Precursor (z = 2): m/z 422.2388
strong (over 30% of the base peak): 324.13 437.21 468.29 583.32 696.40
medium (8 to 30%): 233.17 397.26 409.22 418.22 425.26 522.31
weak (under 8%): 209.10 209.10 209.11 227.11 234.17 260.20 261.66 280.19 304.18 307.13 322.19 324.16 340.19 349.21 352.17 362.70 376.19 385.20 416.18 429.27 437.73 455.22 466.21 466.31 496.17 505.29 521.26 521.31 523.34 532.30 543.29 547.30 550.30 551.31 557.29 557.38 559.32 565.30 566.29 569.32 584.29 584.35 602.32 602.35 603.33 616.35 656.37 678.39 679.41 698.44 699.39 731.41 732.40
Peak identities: y_2 +LK (260.20), y_3 +H (397.26), y_4 +A (468.29), y_5 +D (583.32), y_6 +L (696.40), b_3 +FLD (376.19), b_5 +AH (584.29), y_5-H2O (565.30), y_5-NH3 (566.29), y_6-H2O (678.39), y_6-NH3++ (340.19), a_2 (233.17), int. AHL (322.19), int. DAH (324.13), int. LDAH (437.21)
What it could be:
- FLDAHLK (99%)
Monoisotopic mass: 842.4650 Da | Matched intensity: 59% | Backbone bonds with an ion: 5 of 6 | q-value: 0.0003 | Observed mass: 842.463 Da | Order taken from the database: L6-K7

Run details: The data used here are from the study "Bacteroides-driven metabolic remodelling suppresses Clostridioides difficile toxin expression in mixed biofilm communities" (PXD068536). The sample derives from Phocaeicola dorei CL02T00C15. Recorded for this sample: strain: CL02T00C15; medium: SAB+ broth. The enzyme used for digestion was trypsin. Recorded on timsTOF Pro.